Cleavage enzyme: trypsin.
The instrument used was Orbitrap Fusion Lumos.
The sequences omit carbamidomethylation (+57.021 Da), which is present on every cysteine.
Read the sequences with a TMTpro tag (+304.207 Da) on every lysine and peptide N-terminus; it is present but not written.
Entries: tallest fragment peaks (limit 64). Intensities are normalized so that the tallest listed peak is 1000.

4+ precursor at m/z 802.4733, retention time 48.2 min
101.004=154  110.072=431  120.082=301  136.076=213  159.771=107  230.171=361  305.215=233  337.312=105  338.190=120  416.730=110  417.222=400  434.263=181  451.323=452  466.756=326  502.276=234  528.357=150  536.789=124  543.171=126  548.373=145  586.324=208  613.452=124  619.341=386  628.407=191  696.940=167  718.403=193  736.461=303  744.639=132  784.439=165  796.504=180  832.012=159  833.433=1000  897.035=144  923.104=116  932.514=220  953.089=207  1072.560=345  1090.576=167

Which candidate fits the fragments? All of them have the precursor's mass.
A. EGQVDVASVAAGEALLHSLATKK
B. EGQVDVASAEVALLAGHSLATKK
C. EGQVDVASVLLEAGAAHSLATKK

EGQVDVASVLLEAGAAHSLATKK, labeled C. The b and y ions that match come to 10 for A, 10 for B and 13 for C.

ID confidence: 99%
Fragment matches: 451.323 (y1), 528.357 (y4^2+), 628.407 (y6^2+), 696.940 (y7^2+), 796.504 (y10^2+), 832.012 (y11^2+), 953.089 (y13^2+), 434.263 (b1), 619.341 (b3), 718.403 (b4), 833.433 (b5), 932.514 (b6), 1090.576 (b8), 1072.560 (b8-H2O), 110.072 (immonium H), 305.215 (whole tag)